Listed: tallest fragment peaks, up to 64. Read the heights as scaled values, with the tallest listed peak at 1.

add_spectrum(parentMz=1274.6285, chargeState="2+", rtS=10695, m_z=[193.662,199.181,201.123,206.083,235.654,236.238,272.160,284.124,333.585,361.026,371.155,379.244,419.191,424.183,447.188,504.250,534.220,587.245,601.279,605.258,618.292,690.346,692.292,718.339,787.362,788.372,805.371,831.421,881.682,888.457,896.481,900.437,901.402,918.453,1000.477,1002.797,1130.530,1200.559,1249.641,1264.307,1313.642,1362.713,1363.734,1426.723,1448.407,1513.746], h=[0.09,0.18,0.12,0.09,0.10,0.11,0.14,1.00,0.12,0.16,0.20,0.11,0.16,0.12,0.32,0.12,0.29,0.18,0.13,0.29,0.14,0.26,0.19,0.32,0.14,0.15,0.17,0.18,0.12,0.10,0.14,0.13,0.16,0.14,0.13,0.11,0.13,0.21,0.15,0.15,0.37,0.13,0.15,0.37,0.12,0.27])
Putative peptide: M[Oxidation]KLDNPADVEALLSPADYSALIGE [very likely, 90%]
Modified residues: oxidation on M1
Chemical formula: C111H178N26O40S
Protein: Glycine cleavage system H protein (gcvH, Q8KC04)
Species: Chlorobaculum tepidum
Measured neutral mass: 2547.242 Da
Residues whose order the peaks leave open: M1-D4, P6-D8, E10-A11, P15-E24
Peak annotations:
m/z 272.160: int. SAL
m/z 284.124: int. PAD
m/z 371.155: int. SPAD
m/z 447.188: int. PADY
m/z 504.250: b4
m/z 534.220: int. PADYS
m/z 605.258: int. PADYSA
m/z 618.292: b5
m/z 901.402: b8
m/z 1000.477: b9
m/z 1200.559: b11
m/z 1249.641: b12-CH4SO
m/z 1313.642: b12
m/z 1426.723: b13
m/z 1513.746: b14

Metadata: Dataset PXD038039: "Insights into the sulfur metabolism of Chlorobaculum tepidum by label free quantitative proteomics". The specimen is from Chlorobaculum tepidum TLS. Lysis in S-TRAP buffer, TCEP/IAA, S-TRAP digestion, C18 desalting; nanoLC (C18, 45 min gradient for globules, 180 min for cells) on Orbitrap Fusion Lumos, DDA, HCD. enzyme=trypsin. Which fragmentation method? HCD.